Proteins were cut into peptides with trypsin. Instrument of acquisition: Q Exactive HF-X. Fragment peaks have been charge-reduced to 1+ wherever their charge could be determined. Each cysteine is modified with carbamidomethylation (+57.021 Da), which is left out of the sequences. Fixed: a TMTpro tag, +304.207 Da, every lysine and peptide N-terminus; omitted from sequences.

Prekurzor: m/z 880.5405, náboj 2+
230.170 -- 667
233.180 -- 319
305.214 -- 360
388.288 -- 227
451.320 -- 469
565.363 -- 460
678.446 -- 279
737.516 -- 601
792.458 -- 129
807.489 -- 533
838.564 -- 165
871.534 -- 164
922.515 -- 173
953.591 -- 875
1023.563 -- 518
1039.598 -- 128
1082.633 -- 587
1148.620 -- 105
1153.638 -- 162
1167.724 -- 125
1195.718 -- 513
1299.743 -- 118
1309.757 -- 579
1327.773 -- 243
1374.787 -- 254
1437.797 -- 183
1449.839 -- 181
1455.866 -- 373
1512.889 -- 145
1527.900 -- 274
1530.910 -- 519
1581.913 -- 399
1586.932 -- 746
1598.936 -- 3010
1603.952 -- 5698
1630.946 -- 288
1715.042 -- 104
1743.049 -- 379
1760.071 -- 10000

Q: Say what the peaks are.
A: 1760.071 is precursor | 953.591 is b3 | 737.516 is b1 | 1082.633 is b4 | 1309.757 is b6 | 807.489 is y4 | 1023.563 is y6 | 1195.718 is b5 | 451.320 is y1 | 565.363 is y2 | 305.214 is intact tag | 678.446 is y3 | 922.515 is y5 | 838.564 is b2 | 871.534 is precursor-H2O(2+) | 1167.724 is a5

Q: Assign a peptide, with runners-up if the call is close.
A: KTDEINK
Reliability: 99%
Not ruled out: nothing close